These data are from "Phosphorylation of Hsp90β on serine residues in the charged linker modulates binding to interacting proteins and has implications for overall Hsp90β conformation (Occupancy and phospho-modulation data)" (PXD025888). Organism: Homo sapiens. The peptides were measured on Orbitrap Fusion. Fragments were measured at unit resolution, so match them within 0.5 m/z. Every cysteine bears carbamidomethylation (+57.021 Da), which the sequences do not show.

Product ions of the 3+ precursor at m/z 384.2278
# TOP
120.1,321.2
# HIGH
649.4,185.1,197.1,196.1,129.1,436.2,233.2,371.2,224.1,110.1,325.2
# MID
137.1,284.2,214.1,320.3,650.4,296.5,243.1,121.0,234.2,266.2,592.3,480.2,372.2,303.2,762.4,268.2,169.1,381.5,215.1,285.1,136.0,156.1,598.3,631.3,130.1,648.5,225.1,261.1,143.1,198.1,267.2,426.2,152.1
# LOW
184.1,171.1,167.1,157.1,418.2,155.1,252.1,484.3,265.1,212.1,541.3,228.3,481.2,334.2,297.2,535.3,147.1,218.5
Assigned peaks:
185.1 → y1 +R(+10)
321.2 → y2 +K(+8)
436.2 → y3 +D
535.3 → y4 +V
592.3 → y5 +G
296.5 → y5^2+
649.4 → y6 +G
325.2 → y6^2+
762.4 → y7 +L
167.1 → y1-H2O
418.2 → y3-H2O
224.1 → b2-H2O
371.2 → b3-H2O
541.3 → b5-H2O
598.3 → b6-H2O
214.1 → a2
120.1 → immonium F
650.4 → y6 isotope
Assignment: QIFLGGVDK(+8)R(+10) 0.99
PTMs: a heavy SILAC label on K9 and a heavy SILAC label on R10 | Elemental formula: C39[13C]12H85N9[15N]6O14 | Intensity explained: 52% | Precursor neutral mass: 1149.662 Da